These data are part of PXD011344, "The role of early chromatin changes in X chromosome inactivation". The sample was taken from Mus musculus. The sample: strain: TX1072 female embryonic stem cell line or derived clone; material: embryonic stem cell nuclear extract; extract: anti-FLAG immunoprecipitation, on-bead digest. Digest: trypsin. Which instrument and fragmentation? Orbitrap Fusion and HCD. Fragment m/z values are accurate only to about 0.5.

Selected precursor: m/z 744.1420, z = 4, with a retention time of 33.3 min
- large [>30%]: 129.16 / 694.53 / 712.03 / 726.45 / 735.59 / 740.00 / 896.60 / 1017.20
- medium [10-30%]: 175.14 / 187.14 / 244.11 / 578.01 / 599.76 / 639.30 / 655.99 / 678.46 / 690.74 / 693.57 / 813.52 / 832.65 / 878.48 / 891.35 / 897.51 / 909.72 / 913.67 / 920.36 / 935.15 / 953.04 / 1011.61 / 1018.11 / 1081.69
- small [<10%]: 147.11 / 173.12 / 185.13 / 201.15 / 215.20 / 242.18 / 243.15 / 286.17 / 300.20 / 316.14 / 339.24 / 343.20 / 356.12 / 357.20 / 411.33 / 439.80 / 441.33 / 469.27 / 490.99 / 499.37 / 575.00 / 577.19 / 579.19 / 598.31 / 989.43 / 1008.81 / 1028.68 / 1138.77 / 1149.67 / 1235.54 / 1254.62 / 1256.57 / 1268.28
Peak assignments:
* 740.00 = precursor-H2O++++
* 896.60 = y7 or y15++
* 1017.20 = y18++
* 832.65 = y14++
* 813.52 = b7
* 655.99 = b12++
* 693.57 = b19+++
* 953.04 = y16++
* 1011.61 = y8
* 913.67 = b17++ or a8
* 878.48 = y7-H2O
* 639.30 = y5
* 678.46 = y18+++
* 175.14 = y1
* 598.31 = y15+++
* 411.33 = y3
* 286.17 = b2
* 1235.54 = y10
Ranking:
#1 ERELTALKGALKEEVASHDQEVEHVR [99%]
PTMs: none
Chemical formula: C126H209N39O44
Intensity explained: 41%
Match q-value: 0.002
Protein: Cingulin (Cgn, P59242)
Protein's organism: Mus musculus